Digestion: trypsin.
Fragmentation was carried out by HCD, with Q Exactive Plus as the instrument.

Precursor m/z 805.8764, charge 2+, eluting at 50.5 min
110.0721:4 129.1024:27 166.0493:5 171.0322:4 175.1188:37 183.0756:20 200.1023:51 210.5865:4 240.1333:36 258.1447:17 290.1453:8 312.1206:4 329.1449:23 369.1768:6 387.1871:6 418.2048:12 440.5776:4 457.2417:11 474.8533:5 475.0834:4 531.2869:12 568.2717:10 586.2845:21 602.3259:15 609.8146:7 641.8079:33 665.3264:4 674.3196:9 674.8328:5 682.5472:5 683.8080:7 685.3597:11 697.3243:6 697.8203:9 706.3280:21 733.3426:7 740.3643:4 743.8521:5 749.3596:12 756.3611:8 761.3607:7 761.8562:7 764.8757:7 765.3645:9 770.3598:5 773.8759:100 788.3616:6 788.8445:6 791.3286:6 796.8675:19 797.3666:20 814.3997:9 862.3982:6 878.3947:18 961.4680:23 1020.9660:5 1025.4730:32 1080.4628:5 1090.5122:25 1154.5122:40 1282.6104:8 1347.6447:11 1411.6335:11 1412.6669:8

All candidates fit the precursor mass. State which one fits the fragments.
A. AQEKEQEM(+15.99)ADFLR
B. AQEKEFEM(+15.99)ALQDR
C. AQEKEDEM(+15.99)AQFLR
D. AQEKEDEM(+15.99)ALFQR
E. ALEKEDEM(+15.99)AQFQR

Answer: B
Looking at matched b and y ions, we get 12 for A, 21 for B, 12 for C, 12 for D and 2 for E.

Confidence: 0.99
What each peak is: 175.12 y1, 183.08 b2-NH3, 200.10 b2, 240.13 internal EK-H2O, 258.14 internal EK, 290.15 y2, 312.12 b3-NH3, 329.14 b3, 369.18 internal EKE-H2O, 387.19 internal EKE, 418.20 y3, 457.24 b4, 531.29 y4, 568.27 b5-H2O, 586.28 b5, 602.33 y5, 641.81 y10²⁺, 685.36 y6-CH4SO, 697.32 y11-H2O²⁺, 697.82 y11-NH3²⁺, 706.33 y11²⁺, 733.34 b6, 749.36 y6, 761.36 y12-H2O²⁺, 761.86 y12-NH3²⁺, 770.36 y12²⁺, 773.88 precursor-CH4SO²⁺, 796.87 precursor-H2O²⁺, 797.37 precursor-NH3²⁺, 814.40 y7-CH4SO, 862.40 b7, 878.39 y7, 961.47 y8-CH4SO, 1025.47 y8, 1080.46 b9, 1090.51 y9-CH4SO, 1154.51 y9, 1282.61 y10, 1347.64 y11-CH4SO, 1411.63 y11